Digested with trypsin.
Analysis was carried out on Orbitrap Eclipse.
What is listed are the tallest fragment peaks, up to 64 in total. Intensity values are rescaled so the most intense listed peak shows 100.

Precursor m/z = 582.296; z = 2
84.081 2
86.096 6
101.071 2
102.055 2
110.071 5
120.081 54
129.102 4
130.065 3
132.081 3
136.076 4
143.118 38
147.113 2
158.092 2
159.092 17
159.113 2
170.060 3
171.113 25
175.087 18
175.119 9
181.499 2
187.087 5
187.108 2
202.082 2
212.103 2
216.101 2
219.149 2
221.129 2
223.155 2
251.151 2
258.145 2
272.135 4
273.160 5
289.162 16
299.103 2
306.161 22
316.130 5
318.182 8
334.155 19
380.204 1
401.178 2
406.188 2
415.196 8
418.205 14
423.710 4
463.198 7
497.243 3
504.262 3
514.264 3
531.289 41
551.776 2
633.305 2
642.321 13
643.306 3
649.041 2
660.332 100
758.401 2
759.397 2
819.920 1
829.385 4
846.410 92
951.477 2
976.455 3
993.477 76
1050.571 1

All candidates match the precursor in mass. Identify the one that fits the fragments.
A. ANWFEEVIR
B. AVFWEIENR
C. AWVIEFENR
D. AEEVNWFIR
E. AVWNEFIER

B
Matched b and y ions by option: 1 for A, 13 for B, 3 for C, 1 for D and 4 for E.

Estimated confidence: 99%
Ion assignments:
- 175.119: y1 +R
- 289.162: y2 +N
- 418.205: y3 +E
- 531.289: y4 +I
- 660.332: y5 +E
- 846.410: y6 +W
- 423.710: y6 2+
- 993.477: y7 +F
- 497.243: y7 2+
- 171.113: b2 +AV
- 318.182: b3 +F
- 504.262: b4 +W
- 633.305: b5 +E
- 158.092: y1-NH3
- 272.135: y2-NH3
- 401.178: y3-NH3
- 514.264: y4-NH3
- 642.321: y5-H2O
- 643.306: y5-NH3
- 829.385: y6-NH3
- 415.196: y6-NH3 2+
- 976.455: y7-NH3
- 143.118: a2
- 306.161: FW-CO internal
- 316.130: WE internal
- 334.155: FW internal
- 463.198: FWE internal
- 86.096: immonium L/I
- 102.055: immonium E
- 120.081: immonium F
- 159.092: immonium W